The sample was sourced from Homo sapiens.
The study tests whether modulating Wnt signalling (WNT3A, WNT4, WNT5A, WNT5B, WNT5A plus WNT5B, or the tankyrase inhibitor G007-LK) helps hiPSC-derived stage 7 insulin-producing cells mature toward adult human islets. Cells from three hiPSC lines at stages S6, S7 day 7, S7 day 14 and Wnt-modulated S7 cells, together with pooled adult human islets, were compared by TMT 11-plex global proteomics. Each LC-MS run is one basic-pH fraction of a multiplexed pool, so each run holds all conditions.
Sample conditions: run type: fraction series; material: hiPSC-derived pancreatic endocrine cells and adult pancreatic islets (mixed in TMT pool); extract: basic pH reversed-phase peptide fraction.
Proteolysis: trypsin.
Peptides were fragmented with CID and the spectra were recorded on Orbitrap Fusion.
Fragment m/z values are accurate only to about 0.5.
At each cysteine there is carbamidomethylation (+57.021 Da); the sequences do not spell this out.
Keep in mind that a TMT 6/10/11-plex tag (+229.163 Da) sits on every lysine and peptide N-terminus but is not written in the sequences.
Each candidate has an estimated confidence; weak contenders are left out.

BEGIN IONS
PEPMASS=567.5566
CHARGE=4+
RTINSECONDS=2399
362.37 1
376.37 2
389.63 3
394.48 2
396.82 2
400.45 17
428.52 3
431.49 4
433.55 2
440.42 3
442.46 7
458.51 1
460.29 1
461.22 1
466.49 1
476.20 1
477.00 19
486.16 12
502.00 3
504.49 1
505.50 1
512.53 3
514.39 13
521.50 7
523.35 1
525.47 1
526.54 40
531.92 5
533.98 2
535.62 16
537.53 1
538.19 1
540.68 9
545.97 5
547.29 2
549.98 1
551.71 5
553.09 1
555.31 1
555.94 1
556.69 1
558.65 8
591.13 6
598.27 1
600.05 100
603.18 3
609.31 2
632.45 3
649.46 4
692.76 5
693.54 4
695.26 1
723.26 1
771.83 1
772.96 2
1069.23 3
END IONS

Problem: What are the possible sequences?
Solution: HLEGGCSVPVAVHTAM(ox)K [0.99]

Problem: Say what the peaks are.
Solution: y7 2+ = 502.00; y9 2+ = 600.05; y9 3+ = 400.45; y10 2+ = 649.46; y12 2+ = 772.96; b6 2+ = 442.46; b7 2+ = 486.16; b8 2+ = 535.62; b7-H2O 2+ = 477.00; b8-H2O 2+ = 526.54

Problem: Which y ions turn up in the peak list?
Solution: y7, y9, y10 and y12.

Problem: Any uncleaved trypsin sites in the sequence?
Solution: Missed cleavages: none.

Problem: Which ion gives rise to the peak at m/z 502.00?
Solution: m/z 502.00 is assigned as y7 2+, that is, the last 7 residues (AVHTAMK), charge 2+.